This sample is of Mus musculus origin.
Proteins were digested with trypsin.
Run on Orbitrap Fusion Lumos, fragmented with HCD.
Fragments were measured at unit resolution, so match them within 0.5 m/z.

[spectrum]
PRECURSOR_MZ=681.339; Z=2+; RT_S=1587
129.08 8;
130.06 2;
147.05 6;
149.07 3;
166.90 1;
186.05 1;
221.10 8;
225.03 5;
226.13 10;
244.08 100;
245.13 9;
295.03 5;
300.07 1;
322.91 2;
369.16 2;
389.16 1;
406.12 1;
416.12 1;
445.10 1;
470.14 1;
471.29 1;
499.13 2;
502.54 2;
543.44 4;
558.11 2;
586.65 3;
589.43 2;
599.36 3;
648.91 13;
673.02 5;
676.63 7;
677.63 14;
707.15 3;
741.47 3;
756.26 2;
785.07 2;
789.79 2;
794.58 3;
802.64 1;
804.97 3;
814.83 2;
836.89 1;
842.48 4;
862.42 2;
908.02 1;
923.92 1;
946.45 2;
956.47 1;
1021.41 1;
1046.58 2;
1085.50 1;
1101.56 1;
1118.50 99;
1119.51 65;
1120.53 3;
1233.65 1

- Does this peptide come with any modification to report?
  Negative.

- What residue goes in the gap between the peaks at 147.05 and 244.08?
  Gap 97.03: proline (P), residue mass 97.05.

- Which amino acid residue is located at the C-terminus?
  K = lysine.

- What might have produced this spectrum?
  {"FEELERAAGDPK": 0.99}

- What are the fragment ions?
  y_1+: 147.05
y_2+: 244.08
y_6+: 558.11
y_10++: 543.44
b_10+: 1118.50
y_1-H2O+: 129.08
y_2-H2O+: 226.13
b_10+ isotope: 1119.51